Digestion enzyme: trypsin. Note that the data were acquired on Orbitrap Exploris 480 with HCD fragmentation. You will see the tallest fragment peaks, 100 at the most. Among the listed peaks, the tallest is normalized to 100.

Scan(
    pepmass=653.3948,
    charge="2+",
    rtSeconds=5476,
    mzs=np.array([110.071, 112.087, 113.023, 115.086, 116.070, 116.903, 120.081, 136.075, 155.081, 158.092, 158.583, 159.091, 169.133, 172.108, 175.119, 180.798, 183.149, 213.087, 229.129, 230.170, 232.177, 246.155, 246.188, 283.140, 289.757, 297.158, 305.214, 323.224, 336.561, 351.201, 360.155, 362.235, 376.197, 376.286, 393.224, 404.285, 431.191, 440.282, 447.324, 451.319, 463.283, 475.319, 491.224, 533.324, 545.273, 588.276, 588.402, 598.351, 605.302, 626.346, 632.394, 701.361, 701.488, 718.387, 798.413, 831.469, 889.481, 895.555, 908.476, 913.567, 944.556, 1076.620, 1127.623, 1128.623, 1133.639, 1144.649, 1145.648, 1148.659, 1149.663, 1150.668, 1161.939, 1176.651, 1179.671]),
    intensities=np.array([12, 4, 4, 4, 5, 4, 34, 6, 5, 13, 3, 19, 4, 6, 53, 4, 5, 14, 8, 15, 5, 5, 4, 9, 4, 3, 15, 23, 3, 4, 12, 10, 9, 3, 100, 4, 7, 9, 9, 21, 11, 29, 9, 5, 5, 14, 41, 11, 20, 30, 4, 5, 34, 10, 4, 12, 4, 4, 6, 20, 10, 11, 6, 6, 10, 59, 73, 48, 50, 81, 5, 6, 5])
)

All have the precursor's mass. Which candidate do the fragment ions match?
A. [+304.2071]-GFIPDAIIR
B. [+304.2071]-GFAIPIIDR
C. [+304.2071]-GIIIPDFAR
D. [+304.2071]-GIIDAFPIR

[+304.2071]-GIIIPDFAR (C).

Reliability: 99%
Fragment annotation: y3 393.224 | y1 175.119 | b3 588.402 | b4 701.488 | immonium F 120.081 | b2 475.319 | b6 913.567 | y5 605.302 | cleaved tag 305.214 | y5-NH3 588.276 | y1-NH3 158.092 | int(PDF) 360.155 | y7 831.469 | y8 944.556 | b1 362.235 | y6 718.387 | a2 447.324 | y3-NH3 376.197 | y4-NH3 491.224 | y2-NH3 229.129 | int(PDFA) 431.191 | y2 246.155 | y6-NH3 701.361 | immonium R-NH3 112.087 | b6-H2O 895.555